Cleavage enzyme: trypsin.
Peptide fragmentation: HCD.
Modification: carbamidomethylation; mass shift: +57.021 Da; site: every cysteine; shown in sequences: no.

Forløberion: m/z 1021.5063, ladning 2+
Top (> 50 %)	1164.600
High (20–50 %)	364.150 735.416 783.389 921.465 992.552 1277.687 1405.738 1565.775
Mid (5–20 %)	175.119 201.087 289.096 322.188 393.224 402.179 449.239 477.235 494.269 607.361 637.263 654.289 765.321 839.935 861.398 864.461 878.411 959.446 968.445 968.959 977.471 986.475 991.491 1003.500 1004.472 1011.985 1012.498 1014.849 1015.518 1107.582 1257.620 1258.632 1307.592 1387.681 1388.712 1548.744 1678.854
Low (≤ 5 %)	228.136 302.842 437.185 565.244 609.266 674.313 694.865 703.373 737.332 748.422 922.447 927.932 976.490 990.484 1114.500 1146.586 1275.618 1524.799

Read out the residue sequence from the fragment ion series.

With m/z 1021.5063 and charge 2+, the precursor has a neutral mass of 2040.998 Da.

y series, C-terminal end first, starting from the mass of water plus a proton (19.018):
y1 175.119: +156.101 = R
y2 322.188: +147.069 = F
y3 393.224: +71.036 = A
y4 494.269: +101.045 = T
y5 607.361: +113.092 = L/I
y 735.416: +128.055 = a gap consistent with Q, or A + G
y 864.461: +129.045 = E
y 992.552: +128.091 = K
y 1107.582: +115.030 = D
y 1164.600: +57.018 = G
y 1277.687: +113.087 = L/I
y 1405.738: +128.051 = Q
y 1565.775: +160.037 = C(+57.02)
y 1678.854: +113.079 = L/I
How far from the last y ion to MH+? 363.15 = an unassigned stretch

From a start of one proton (1.007), the b ions read from the N-terminal end:
b2 201.087: +200.080 = a gap consistent with A + E
b3 364.150: +163.063 = Y
b4 477.235: +113.085 = L/I
b5 637.263: +160.028 = C(+57.02)
b6 765.321: +128.058 = Q
b7 878.411: +113.090 = L/I
b 1307.592: +429.181 = an unassigned stretch
b 1548.744: +241.152 = a gap consistent with L/I + Q

These singly charged ions give only part of the sequence: <gap 200.080>YLCQLGDKE<gap 128.055>LTAFR. Read L as L or I.

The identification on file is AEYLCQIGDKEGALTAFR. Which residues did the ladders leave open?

The gap of 200.080 is AE, calculated 200.080.
The gap of 128.055 is GA, calculated 128.059.
Its calculated mass is 2040.994 Da, and the precursor gives 2040.998.

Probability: 99%
Peak annotations:
y1	175.119
y2	322.188
y3	393.224
y4	494.269
y5	607.361
y7	735.416
y8	864.461
y9	992.552
y10	1107.582
y11	1164.600
y12	1277.687
y13	1405.738
y13 2+	703.373
y14	1565.775
y14 2+	783.389
y15	1678.854
y15 2+	839.935
y16 2+	921.465
b2	201.087
b3	364.150
b4	477.235
b5	637.263
b6	765.321
b7	878.411
b11	1307.592
b14	1548.744
y11-H2O	1146.586
y13-NH3	1388.712
y13-NH3 2+	694.865
y17-NH3 2+	977.471
a4	449.239
a5	609.266
a6	737.332
parent-H2O 2+	1012.498
int CQ	289.096
int LCQ	402.179
int YLC	437.185
int YLCQ	565.244